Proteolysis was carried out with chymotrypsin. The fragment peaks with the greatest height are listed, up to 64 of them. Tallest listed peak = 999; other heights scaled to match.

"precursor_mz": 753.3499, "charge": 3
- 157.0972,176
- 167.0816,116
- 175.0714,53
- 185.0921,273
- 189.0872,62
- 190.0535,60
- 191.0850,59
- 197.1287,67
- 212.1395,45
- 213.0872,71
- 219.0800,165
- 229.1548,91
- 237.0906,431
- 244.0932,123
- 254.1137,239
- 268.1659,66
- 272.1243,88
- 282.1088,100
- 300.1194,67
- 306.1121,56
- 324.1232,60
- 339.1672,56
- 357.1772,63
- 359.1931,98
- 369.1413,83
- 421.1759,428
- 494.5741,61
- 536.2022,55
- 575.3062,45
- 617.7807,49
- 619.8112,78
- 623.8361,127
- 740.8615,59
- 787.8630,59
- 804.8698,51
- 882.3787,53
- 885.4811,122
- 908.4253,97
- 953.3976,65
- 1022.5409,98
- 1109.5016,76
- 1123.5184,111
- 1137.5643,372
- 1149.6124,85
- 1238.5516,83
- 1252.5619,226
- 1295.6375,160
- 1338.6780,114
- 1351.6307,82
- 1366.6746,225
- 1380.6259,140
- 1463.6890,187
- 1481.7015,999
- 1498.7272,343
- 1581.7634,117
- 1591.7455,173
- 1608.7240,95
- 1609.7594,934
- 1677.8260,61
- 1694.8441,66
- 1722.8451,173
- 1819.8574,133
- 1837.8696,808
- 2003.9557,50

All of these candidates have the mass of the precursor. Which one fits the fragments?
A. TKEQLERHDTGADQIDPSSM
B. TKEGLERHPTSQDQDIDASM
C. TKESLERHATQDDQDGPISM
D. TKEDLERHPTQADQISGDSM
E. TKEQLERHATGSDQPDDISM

TKEQLERHDTGADQIDPSSM, labeled A.

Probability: 99%
What each peak is:
mz,ion
1481.7015,b13
1609.7594,b14
1837.8696,b16
237.0906,y2
421.1759,y4
1137.5643,b9
185.0921,internal-PS
254.1137,internal-PSS-H2O
1366.6746,b12
1463.6890,b13-H2O
157.0972,internal-PS-CO
1591.7455,b14-H2O
1722.8451,b15
219.0800,y2-H2O
1295.6375,b11
1819.8574,b16-H2O
244.0932,internal-DQ
885.4811,b7
1581.7634,a14
167.0816,internal-PS-H2O
1338.6780,a12
282.1088,internal-DPS-H2O
359.1931,b3
1022.5409,b8
272.1243,internal-PSS
619.8112,b10²⁺
213.0872,internal-DP
300.1194,internal-DPS
1694.8441,a15
357.1772,internal-DQI
324.1232,y3
306.1121,y3-H2O
536.2022,y5
175.0714,internal-SS
2003.9557,b18-H2O
212.1395,b2-H2O